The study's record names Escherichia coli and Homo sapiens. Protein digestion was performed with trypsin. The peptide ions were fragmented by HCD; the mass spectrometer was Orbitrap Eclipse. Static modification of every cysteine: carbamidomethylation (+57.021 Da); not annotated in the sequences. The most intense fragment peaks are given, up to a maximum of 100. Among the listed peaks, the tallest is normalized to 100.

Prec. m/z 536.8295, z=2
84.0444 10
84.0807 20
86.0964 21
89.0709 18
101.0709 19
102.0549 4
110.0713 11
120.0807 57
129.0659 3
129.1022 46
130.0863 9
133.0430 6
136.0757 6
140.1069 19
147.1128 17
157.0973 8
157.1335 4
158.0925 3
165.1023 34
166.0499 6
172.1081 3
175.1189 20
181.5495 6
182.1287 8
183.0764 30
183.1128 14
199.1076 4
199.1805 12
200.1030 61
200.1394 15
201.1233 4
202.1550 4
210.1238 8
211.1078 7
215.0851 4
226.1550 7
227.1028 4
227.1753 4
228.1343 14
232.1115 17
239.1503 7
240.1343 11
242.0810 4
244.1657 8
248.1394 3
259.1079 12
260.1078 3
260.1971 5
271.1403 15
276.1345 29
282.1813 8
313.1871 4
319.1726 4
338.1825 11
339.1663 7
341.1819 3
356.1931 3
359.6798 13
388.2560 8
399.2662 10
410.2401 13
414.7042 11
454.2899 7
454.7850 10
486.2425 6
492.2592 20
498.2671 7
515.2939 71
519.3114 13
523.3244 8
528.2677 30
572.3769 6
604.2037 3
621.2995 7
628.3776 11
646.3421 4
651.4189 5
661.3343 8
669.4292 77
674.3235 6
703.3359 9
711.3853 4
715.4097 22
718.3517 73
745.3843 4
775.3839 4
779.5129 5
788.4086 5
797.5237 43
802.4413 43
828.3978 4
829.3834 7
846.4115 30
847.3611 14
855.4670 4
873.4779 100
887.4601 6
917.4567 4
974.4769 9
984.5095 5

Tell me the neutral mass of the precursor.
1071.644 Da, the result of (m/z minus 1.00728) times 2.

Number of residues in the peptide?
A total of 8 residues.

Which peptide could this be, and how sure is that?
FQKPK[+56.0262]QLK - 90%

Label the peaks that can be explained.
84.0444 -> Imm-Q-NH3, 84.0807 -> Imm-K-NH3, 86.0964 -> Imm-L/I, 101.0709 -> Imm-Q, 120.0807 -> Imm-F, 129.1022 -> y1-H2O, 130.0863 -> y1-NH3, 147.1128 -> y1, 248.1394 -> a2, 259.1079 -> b2-NH3, 260.1971 -> y2, 276.1345 -> b2, 388.2560 -> y3, 399.2662 -> y6^2, 410.2401 -> internal-PK[+56.0262]Q, 454.7850 -> y7-NH3^2, 523.3244 -> internal-PK[+56.0262]QL, 572.3769 -> y4, 669.4292 -> y5, 797.5237 -> y6

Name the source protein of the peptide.
Myosin-11 (MYH11, P35749, Homo sapiens), residues 563 to 570 (not unique: other genes encoding it, 1).

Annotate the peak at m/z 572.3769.
Peak at m/z 572.3769, assigned y4: the last 4 residues (KQLK), charge 1+.

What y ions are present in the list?
y1, y2, y3, y4, y5 and y6.

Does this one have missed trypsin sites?
There are none.